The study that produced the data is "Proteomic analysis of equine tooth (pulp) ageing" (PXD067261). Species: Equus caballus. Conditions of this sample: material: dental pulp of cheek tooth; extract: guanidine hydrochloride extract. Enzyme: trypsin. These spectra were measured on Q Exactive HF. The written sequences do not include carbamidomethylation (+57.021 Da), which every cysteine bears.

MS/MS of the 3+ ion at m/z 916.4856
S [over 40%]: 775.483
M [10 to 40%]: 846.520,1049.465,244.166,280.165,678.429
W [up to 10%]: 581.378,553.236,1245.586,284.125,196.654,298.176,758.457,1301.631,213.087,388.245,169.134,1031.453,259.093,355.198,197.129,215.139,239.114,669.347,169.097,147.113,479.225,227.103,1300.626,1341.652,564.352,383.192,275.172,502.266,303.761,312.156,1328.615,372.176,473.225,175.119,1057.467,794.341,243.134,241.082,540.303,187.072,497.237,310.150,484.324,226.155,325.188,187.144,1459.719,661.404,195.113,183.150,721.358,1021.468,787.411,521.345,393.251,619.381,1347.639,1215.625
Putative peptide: THAAGDPSGPSAPVTIEELAAPPPPVLR (0.90)
Chemical formula: C122H195N33O39
Precursor mass error: +2.2 ppm
Explained intensity: 77%
Cleavages seen: 13 of 27
Measured neutral mass: 2746.435 Da
Order not shown by the fragments: T1-H2, A4-D6, P7-G9, P10-A12, P13-V14, T15-I16, E17-A20, P25-L27
Fragment ions: AP internal = 169.097, PV-CO internal = 169.134, y1 = 175.119, TI-CO internal = 187.144, PP internal = 195.113, PV internal = 197.129, DP internal = 213.087, TI internal = 215.139, b2 = 239.114, EE-H2O internal = 241.082, IE internal = 243.134, EE internal = 259.093, PVT-H2O internal = 280.165, PVT internal = 298.176, b3 = 310.150, SAPV internal = 355.198, IEE internal = 372.176, y7++ = 388.245, TIEE internal = 473.225, y4 = 484.324, PSGPSA internal = 497.237, PVTIE internal = 540.303, b6 = 553.236, y5-NH3 = 564.352, y5 = 581.378, y6-NH3 = 661.404, PVTIEE internal = 669.347, y6 = 678.429, b16-H2O++ = 721.358, y7-NH3 = 758.457, y7 = 775.483, b9 = 794.341, y8 = 846.520, a12 = 1021.468, b12-H2O = 1031.453, b12 = 1049.465, b14 = 1245.586, b15-H2O = 1328.615, b16 = 1459.719